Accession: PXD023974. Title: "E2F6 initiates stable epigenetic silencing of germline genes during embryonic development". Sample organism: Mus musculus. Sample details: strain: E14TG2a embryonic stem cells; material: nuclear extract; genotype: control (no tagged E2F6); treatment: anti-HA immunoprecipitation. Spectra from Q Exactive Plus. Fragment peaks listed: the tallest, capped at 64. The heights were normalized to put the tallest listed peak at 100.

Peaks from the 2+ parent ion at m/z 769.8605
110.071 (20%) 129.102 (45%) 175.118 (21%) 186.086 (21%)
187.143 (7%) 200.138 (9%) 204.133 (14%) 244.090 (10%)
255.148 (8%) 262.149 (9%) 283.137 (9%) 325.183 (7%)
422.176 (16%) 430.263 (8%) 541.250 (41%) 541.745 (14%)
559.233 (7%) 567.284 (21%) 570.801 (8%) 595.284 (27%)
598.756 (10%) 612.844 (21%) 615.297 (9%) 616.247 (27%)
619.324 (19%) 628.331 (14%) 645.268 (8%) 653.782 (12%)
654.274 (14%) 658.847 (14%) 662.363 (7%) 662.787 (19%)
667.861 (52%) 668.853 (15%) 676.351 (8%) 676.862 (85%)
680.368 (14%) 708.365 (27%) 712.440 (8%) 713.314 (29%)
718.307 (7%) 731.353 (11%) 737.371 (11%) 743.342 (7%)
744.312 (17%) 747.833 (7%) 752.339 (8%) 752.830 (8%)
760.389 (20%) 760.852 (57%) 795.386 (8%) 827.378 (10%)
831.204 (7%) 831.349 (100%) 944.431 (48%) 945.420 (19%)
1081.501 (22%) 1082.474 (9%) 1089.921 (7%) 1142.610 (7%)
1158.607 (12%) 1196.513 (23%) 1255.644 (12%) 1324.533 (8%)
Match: LTQDHLSQGHC(+57.02)SR
Chance of being right: 99%
Calculated monoisotopic mass: 1537.7056 Da | Precursor mass error: +0.6 ppm | Cleavages seen: 12 of 12 | From protein: AF4/FMR2 family member 1 (Aff1, O88573) | Precursor neutral mass: 1537.706 Da | Stretches of unproven order: none
Fragment annotation: immonium H at 110.071 | y1 at 175.118 | QG internal at 186.086 | a2 at 187.143 | QD internal at 244.090 | y2 at 262.149 | b3-H2O at 325.183 | y3 at 422.176 | y9^2 at 541.250 | y9^2 isotope at 541.745 | y4 at 559.233 | a5 at 567.284 | b5 at 595.284 | y10^2 at 598.756 | y5 at 616.247 | y11-H2O^2 at 653.782 | y11-NH3^2 at 654.274 | y11^2 at 662.787 | a6 at 680.368 | b6 at 708.365 | y12^2 at 713.314 | y6 at 744.312 | precursor-H2O^2 at 760.852 | b7 at 795.386 | y7 at 831.349 | y8 at 944.431 | y8 isotope at 945.420 | y9 at 1081.501 | y10 at 1196.513 | y11 at 1324.533